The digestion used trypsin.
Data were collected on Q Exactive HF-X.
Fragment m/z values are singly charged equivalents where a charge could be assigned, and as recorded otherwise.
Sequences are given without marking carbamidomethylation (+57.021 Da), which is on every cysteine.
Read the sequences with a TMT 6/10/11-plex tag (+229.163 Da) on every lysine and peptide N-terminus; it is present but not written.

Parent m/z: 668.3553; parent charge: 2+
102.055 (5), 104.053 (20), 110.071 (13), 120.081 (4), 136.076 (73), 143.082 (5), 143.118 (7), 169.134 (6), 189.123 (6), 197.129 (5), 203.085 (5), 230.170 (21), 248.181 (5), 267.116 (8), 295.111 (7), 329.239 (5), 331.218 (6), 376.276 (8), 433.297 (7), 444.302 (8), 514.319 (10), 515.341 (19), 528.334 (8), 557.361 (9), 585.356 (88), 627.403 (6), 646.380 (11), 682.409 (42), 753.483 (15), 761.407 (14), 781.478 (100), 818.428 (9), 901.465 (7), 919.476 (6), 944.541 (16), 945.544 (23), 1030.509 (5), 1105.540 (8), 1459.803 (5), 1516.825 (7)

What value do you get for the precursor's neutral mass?
Take the m/z, subtract 1.00728, multiply what remains by 2, and you get 1334.696 Da.

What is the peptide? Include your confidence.
TIAMDGTEGLV - firm

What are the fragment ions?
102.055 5 imm(E)
104.053 20 imm(M)
110.071 13 none
120.081 4 none
136.076 73 none
143.082 5 none
143.118 7 none
169.134 6 none
189.123 6 none
197.129 5 none
203.085 5 none
230.170 21 whole tag
248.181 5 none
267.116 8 none
295.111 7 none
329.239 5 none
331.218 6 b(1)
376.276 8 none
433.297 7 none
444.302 8 b(2)
514.319 10 none
515.341 19 b(3)
528.334 8 none
557.361 9 none
585.356 88 none
627.403 6 none
646.380 11 b(4)
682.409 42 none
753.483 15 none
761.407 14 b(5)
781.478 100 none
818.428 9 b(6)
901.465 7 b(7)-H2O
919.476 6 b(7)
944.541 16 none
945.544 23 none
1030.509 5 b(8)-H2O
1105.540 8 b(9)
1459.803 5 none
1516.825 7 none

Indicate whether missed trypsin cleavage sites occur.
No missed cleavages.